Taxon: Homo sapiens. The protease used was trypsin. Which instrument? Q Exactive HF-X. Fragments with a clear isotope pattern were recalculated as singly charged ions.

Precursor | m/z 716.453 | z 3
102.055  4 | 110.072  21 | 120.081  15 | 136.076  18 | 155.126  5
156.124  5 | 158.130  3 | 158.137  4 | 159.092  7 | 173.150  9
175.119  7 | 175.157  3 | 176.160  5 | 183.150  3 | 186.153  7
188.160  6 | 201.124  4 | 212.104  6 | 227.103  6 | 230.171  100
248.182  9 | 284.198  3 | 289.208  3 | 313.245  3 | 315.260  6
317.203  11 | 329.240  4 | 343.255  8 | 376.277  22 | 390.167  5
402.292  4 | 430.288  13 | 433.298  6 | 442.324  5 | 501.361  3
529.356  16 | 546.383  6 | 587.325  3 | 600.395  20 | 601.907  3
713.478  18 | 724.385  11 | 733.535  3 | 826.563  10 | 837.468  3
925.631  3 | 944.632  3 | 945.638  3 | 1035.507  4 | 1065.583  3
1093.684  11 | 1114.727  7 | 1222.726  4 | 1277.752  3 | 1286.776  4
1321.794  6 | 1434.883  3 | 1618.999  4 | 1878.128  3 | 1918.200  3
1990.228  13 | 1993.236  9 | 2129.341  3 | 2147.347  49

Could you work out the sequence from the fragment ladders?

The precursor sits at m/z 716.453 with charge 3+, so the neutral mass is 2146.337 Da.

Series: y; read from: C-terminus; start: water plus a proton (19.018):
y1 376.277: +357.259 = K(+229.16)
y2 733.535: +357.258 = K(+229.16)
y(n) 1093.684: +360.149 = a stretch of undetermined residues
y(n) 1222.726: +129.042 = E
y(n) 1321.794: +99.068 = V
y(n) 1434.883: +113.089 = L/I
y(n) 1618.999: +184.116 = a gap, perhaps A + L/I
Subtract the last y ion from the whole peptide (MH+): 528.35 = a gap, perhaps L/I + W, after taking off the terminal +229.16

b-ion ladder, read starting at the N-terminus, from a single proton (1.007):
b1 317.203: +316.196 = S with the terminal +229.16
b2 430.288: +113.085 = L/I
b3 529.356: +99.068 = V
b4 600.395: +71.039 = A
b5 713.478: +113.083 = L/I
b6 826.563: +113.085 = L/I
b7 925.631: +99.068 = V

Result: [TMT6plex]-SLVALLVE[360.149 Da]K[TMT6plex]K[TMT6plex], incomplete where a mass is shown. Any L could be I.

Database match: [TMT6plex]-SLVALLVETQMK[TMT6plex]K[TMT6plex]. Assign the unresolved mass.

360.149 = TQM (calculated 360.147)
The peptide's calculated mass is 2146.337 Da.

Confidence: 99%
Ion assignments:
376.277: y1+
733.535: y2+
1093.684: y5+
1222.726: y6+
1321.794: y7+
1434.883: y8+
1618.999: y10+
317.203: b1+
430.288: b2+
529.356: b3+
600.395: b4+
713.478: b5+
826.563: b6+
925.631: b7+
289.208: a1+
402.292: a2+
501.361: a3+
2147.347: precursor+
284.198: LVA internal
102.055: Imm-E
230.171: tag ion